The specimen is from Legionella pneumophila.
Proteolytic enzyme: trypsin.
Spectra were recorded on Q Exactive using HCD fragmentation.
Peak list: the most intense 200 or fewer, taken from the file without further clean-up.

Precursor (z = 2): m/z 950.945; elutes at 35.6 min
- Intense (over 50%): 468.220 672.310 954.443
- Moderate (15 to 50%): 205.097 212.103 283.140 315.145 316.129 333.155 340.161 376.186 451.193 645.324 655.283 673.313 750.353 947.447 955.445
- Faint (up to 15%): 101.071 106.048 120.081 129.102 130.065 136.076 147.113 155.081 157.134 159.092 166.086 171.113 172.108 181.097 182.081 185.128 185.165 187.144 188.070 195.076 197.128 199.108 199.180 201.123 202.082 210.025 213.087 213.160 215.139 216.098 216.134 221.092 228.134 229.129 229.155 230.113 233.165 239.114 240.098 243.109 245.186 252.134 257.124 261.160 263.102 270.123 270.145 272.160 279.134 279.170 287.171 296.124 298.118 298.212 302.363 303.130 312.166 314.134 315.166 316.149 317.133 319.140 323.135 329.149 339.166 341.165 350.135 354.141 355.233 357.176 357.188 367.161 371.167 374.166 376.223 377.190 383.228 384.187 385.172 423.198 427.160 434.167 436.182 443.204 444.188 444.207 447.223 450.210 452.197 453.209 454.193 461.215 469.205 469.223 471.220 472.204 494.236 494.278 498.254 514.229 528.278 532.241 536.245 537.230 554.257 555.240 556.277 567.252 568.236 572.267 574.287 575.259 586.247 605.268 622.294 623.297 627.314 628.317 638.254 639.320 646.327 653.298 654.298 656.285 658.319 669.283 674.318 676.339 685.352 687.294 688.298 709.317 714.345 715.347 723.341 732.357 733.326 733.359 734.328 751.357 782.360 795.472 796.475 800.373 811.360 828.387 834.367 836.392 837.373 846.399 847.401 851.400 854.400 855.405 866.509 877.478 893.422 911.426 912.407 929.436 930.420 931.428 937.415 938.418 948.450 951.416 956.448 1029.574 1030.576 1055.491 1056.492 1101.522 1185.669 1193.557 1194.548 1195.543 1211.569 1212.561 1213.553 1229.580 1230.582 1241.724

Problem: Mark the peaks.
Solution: 205.097 = y1 +W; 333.155 = y2 +Q; 461.215 = y3 +Q; 575.259 = y4 +N; 672.310 = y5 +P; 800.373 = y6 +Q; 954.443 = y8 +PG; 1055.491 = y9 +T; 261.160 = b2 +LF; 376.186 = b3 +D; 574.287 = b5 +PT; 645.324 = b6 +A; 732.357 = b7 +S; 846.399 = b8 +N; 947.447 = b9 +T; 1101.522 = b11 +PG; 1229.580 = b12 +Q; 315.145 = y2-18; 316.129 = y2-17; 443.204 = y3-18; 444.188 = y3-17; 655.283 = y5-17; 937.415 = y8-17; 556.277 = b5-18; 627.314 = b6-18; 714.345 = b7-18; 828.387 = b8-18; 929.436 = b9-18; 930.420 = b9-17; 1211.569 = b12-18; 233.165 = a2; 155.081 = int. PG; 171.113 = int. PT-28; 181.097 = int. PT-18; 199.108 = int. PT; 202.082 = int. SN; 212.103 = int. PN; 213.087 = int. DP; 216.098 = int. NT; 229.129 = int. QQ-28; 243.109 = int. NQ; 252.134 = int. PTA-18; 257.124 = int. QQ; 263.102 = int. FD; 270.145 = int. PTA; 283.140 = int. PGQ; 296.124 = int. DPT-18; 303.130 = int. SNT; 314.134 = int. DPT; 340.161 = int. QPN; 357.176 = int. PTAS; 371.167 = int. NQQ; 374.166 = int. TASN; 384.187 = int. TPGQ; 385.172 = int. DPTA; 468.220 = int. QPNQ; 471.220 = int. PTASN; 494.236 = int. PGQPN; 572.267 = int. PTASNT; 622.294 = int. PGQPNQ; 101.071 = Q immonium; 120.081 = F immonium; 159.092 = W immonium; 316.149 = y2-18 M+1; 317.133 = y2-17 M+1; 341.165 = int. QPN M+1; 377.190 = b3 M+1; 444.207 = y3-18 M+1; 469.223 = int. QPNQ M+1; 623.297 = int. PGQPNQ M+1; 628.317 = b6-18 M+1; 646.327 = b6 M+1; 656.285 = y5-17 M+1; 673.313 = y5 M+1; 674.318 = y5 M+2; 715.347 = b7-18 M+1; 733.359 = b7 M+1; 847.401 = b8 M+1; 931.428 = b9-17 M+1; 938.418 = y8-17 M+1; 948.450 = b9 M+1; 955.445 = y8 M+1; 956.448 = y8 M+2; 1056.492 = y9 M+1; 1230.582 = b12 M+1

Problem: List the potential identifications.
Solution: LFDPTASNTPGQPNQQW
Probability: 0.99
Other contenders: none in contention

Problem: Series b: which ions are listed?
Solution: b2, b3, b5, b6, b7, b8, b9, b11 and b12.

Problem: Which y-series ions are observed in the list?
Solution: y1, y2, y3, y4, y5, y6, y8 and y9.

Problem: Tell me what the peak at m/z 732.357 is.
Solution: The annotation at m/z 732.357 is b7, which stands for the first 7 residues (LFDPTAS), charge 1+.

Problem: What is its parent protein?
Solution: IcmX protein (icmX, Q6QFE1), residues 386 to 402 (not unique: other genes encoding it, 2).